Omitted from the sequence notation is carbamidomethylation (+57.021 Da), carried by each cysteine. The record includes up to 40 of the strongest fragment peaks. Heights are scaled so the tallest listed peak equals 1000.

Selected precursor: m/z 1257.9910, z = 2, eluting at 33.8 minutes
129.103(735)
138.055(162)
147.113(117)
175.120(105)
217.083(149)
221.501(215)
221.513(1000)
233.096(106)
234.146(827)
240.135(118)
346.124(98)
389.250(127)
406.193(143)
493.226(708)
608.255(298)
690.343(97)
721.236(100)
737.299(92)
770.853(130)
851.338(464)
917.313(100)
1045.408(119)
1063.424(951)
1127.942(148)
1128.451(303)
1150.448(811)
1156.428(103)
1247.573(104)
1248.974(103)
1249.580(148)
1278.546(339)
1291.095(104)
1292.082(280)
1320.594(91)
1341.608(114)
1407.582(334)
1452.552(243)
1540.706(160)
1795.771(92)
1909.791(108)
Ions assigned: 147.113 is y1+, 234.146 is y2+, 406.193 is y4+, 493.226 is y5+, 608.255 is y6+, 737.299 is y7+, 851.338 is y8+, 1063.424 is y10+, 1150.448 is y11+, 1278.546 is y12+, 1407.582 is y13+, 1909.791 is y17+, 1127.942 is y20++, 721.236 is b6+, 1452.552 is b12+, 129.103 is y1-H2O+, 1045.408 is y10-H2O+, 233.096 is a2+, 1248.974 is precursor-H2O++, 217.083 is int. ES, 346.124 is int. ESE, 1128.451 is y20++ iso1
Ranking:
* MESEEDSNWEKSPDNEDSGDSK - 99%
Modified residues: none | Formula: C99H147N27O48S | Matched intensity: 69% | From protein: Golgi phosphoprotein 3-like (GOLPH3L, Q9H4A5) | Organism: Homo sapiens | Order taken from the database: M1-E2, S3-E5, S7-W9, P13-D14, G19-D20

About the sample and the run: The sample material stems from Homo sapiens. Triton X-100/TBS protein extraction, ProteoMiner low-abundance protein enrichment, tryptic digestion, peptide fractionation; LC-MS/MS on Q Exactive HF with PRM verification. Experimental condition: material: bladder tissue; method: LC-MS/MS, Q Exactive HF. The protease here was trypsin. MS2 fragmentation method: HCD.